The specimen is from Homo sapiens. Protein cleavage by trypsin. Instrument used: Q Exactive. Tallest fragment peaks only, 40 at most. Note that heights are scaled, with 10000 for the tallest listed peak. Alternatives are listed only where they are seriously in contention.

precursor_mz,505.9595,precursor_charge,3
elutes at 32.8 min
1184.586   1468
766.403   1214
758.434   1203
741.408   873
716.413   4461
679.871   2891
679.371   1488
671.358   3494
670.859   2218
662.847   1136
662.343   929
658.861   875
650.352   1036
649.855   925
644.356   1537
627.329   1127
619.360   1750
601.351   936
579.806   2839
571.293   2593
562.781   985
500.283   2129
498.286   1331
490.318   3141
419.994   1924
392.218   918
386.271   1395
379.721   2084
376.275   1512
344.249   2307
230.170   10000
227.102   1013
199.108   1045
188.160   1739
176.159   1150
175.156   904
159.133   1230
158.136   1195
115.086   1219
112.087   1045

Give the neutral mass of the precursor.
1514.857 Da, i.e. (m/z − 1.00728) × 3.

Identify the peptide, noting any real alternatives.
[TMT6plex]-REERPENK[TMT6plex] (confidence 99%)

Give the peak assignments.
R-NH3 immonium	112.087
whole tag	230.170
y1	376.275
b1	386.271
b4-NH3^2	392.218
y2	490.318
b2-NH3	498.286
precursor-NH3^3	500.283
y3-H2O	601.351
y3	619.360
b3-NH3	627.329
b3	644.356
y4	716.413
precursor^2	758.434

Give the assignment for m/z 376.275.
The peak at m/z 376.275 is the ion y1, which here means the last residue (K), charge 1+.

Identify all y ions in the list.
y1, y2, y3 and y4.

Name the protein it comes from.
Protein PRRC2C (PRRC2C, Q9Y520), residues 1289 to 1296.

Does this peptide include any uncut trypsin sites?
1, located after R1.